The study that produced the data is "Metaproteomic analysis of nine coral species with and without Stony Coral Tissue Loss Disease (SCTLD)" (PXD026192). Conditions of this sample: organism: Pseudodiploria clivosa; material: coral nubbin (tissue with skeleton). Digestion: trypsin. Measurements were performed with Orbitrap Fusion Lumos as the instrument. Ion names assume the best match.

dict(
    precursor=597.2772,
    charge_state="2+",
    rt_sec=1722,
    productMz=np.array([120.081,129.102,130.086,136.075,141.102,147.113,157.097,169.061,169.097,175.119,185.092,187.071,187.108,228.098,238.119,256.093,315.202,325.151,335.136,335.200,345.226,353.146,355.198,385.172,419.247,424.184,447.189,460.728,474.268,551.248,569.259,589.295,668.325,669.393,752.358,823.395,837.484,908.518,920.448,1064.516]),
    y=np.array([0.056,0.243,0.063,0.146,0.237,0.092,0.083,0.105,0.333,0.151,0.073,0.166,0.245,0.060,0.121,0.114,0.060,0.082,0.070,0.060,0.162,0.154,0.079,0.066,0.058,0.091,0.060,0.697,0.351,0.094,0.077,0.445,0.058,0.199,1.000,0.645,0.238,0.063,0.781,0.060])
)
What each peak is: 175.119: y1 | 345.226: y3 | 474.268: y4 | 589.295: y5 | 752.358: y6 | 823.395: y7 | 920.448: y8 | 460.728: y8^2 | 187.071: b2 | 169.061: b2-18 | 256.093: b3-18 | 353.146: b4-18 | 424.184: b5-18 | 141.102: int PA-28 | 157.097: int SP-28 | 169.097: int PA | 185.092: int SP | 447.189: int PAYN(deam) | 136.075: Imm-Y
Putative IDs: {"EGSPAYN(deam)EGLR": "99%"}
Calculated mass: 1192.5360 Da
Intensity explained: 73%
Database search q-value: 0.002
Observed mass: 1192.540 Da
Order not shown by the fragments: E1-G2, G9-L10